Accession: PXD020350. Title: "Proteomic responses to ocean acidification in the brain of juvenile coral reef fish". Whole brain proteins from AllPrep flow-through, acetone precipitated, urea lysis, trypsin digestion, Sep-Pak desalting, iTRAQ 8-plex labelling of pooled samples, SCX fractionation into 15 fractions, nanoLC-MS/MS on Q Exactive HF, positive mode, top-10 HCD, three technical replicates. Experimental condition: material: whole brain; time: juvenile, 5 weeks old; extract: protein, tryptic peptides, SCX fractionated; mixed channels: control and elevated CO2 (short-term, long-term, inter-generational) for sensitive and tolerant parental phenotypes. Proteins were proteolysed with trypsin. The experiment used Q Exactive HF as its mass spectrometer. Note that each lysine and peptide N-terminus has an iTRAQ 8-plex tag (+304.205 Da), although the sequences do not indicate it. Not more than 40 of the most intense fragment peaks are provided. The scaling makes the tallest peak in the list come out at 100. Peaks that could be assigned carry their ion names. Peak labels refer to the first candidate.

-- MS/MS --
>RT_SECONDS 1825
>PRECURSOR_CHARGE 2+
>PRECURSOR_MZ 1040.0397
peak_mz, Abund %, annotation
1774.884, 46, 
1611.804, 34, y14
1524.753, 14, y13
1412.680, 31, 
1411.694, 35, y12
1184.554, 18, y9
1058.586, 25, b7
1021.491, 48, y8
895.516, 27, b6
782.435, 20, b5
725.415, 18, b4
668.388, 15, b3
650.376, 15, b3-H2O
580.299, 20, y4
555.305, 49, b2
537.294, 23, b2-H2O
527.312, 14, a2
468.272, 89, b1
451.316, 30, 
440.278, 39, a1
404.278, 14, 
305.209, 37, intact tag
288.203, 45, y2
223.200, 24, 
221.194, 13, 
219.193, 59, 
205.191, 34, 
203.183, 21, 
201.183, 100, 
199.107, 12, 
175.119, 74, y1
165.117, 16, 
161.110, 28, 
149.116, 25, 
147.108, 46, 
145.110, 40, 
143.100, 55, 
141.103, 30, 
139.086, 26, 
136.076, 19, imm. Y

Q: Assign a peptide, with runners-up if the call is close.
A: YSIGGLYPNTEYEIR, 0.99

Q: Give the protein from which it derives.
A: protein-tyrosine-phosphatase (A0A3Q1HLQ6), residues 380 to 394; the same sequence is also encoded elsewhere (other genes: 8).

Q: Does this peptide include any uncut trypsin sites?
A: Missed sites: 0.

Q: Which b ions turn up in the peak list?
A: b1, b2, b3, b4, b5, b6 and b7.